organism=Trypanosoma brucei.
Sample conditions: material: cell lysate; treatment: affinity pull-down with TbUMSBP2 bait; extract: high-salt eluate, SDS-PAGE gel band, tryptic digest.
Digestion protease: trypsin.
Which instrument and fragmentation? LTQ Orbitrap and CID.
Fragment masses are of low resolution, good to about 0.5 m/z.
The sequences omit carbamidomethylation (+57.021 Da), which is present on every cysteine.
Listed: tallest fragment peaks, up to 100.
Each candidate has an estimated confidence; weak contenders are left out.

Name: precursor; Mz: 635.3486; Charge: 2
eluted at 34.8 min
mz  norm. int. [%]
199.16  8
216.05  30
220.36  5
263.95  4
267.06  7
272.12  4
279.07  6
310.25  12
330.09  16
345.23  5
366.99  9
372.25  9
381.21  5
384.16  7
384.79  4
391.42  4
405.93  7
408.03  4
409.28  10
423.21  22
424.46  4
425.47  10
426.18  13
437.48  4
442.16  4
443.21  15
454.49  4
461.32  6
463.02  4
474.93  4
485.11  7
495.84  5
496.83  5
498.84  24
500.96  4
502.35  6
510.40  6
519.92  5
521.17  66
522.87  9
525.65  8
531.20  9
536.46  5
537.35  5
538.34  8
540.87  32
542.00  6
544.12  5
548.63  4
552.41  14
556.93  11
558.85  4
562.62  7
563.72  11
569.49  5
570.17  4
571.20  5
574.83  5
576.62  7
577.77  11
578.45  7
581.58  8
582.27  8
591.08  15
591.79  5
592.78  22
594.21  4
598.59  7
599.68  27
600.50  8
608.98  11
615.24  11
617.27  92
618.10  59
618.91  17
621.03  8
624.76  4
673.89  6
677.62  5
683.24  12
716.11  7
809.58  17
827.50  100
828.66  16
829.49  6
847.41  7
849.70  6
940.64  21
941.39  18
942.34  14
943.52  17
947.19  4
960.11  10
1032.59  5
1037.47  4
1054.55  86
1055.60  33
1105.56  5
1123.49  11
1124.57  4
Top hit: SQNLGSFILYK 99%
Elemental formula: C59H92N14O17 | Monoisotopic mass: 1268.6765 Da | Error: +4.8 ppm | Bonds covered: 7 of 10 | Precursor neutral mass: 1268.683 Da | Residues whose order the peaks leave open: S1-Q2, G5-S6, F7-I8
Identified fragments: y2 310.25; y3 423.21; y5 683.24; y7 827.50; y8 940.64; y9 1054.55; b2 216.05; b3 330.09; b4 443.21; b8 847.41; b10 1123.49; b4-17 426.18; b6-17 570.17; b9-17 943.52; b10-18 1105.56; y7 13C 828.66; y9 13C 1055.60; b10 13C 1124.57